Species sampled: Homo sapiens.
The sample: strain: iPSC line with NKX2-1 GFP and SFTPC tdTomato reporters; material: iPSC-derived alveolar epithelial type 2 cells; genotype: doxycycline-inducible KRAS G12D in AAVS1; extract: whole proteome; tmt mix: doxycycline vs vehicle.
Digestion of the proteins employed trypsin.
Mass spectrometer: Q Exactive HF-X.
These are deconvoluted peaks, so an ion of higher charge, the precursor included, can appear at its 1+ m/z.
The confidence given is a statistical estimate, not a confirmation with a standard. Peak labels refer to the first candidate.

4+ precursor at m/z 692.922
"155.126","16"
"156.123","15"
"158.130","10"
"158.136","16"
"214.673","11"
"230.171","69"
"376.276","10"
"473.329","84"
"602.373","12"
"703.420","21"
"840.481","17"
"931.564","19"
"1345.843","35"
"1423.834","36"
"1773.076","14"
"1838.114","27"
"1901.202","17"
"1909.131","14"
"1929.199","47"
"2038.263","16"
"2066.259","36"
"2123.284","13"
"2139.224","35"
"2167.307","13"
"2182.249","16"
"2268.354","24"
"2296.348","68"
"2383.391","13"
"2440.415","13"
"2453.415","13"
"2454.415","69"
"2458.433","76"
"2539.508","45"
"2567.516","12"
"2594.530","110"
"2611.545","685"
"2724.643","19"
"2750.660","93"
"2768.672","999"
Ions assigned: 230.17 = tag ion, 376.28 = y1, 473.33 = y2, 602.37 = y3, 703.42 = y4, 840.48 = y5, 931.56 = b4, 1345.84 = b6, 1423.83 = y8, 1838.11 = y10, 1901.20 = a9, 1929.20 = b9, 2038.26 = a10, 2066.26 = b10, 2167.31 = b11, 2182.25 = y13, 2268.35 = a12, 2296.35 = b12, 2768.67 = prec
Best hit: (tmt)-K(tmt)SQEGK(tmt)PK(tmt)EHTEPK(tmt) (confident, 99%)
Modifications: a TMT 6/10/11-plex tag on the N-terminus, a TMT 6/10/11-plex tag on K1, a TMT 6/10/11-plex tag on K6, a TMT 6/10/11-plex tag on K8 and a TMT 6/10/11-plex tag on K14 | Formula: C109[13C]20H215N26[15N]5O34 | Share of listed intensity explained: 55% | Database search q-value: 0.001 | From protein: Calpastatin (CAST, P20810) | Protein's organism: Homo sapiens | Observed mass: 2767.659 Da | Order not shown by the fragments: S2-E4, G5-K6, P7-E9